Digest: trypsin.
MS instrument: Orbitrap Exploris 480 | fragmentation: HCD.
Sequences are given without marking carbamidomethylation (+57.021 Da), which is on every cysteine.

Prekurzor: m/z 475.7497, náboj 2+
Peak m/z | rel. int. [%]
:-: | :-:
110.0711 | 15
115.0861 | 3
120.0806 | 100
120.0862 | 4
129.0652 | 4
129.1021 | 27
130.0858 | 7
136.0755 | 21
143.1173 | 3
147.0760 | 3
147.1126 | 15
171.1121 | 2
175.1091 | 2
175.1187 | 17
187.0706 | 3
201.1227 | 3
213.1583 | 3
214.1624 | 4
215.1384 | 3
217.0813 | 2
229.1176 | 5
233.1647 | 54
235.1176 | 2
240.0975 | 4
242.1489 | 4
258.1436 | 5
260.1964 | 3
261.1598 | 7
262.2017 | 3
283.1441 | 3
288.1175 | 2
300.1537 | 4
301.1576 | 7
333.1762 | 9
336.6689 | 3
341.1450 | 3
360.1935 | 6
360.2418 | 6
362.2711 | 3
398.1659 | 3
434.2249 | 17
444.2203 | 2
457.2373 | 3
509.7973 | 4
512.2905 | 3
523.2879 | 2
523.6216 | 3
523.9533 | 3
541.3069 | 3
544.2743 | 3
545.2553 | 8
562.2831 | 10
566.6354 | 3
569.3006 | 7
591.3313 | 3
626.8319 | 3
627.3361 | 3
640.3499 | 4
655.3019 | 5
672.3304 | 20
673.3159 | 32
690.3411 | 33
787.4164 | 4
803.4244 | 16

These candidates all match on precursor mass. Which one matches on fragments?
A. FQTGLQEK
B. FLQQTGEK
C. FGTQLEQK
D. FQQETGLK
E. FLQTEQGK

B, that is, FLQQTGEK.

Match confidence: 99%
What each peak is: 147.1126 y1 +K, 333.1762 y3 +GE, 434.2249 y4 +T, 562.2831 y5 +Q, 690.3411 y6 +Q, 803.4244 y7 +L, 261.1598 b2 +FL, 129.1021 y1-H2O, 130.0858 y1-NH3, 258.1436 y2-H2O, 544.2743 y5-H2O, 545.2553 y5-NH3, 672.3304 y6-H2O, 673.3159 y6-NH3, 336.6689 y6-H2O++, 233.1647 a2, 187.0706 internal GE, 242.1489 internal LQ, 288.1175 internal TGE, 120.0806 F immonium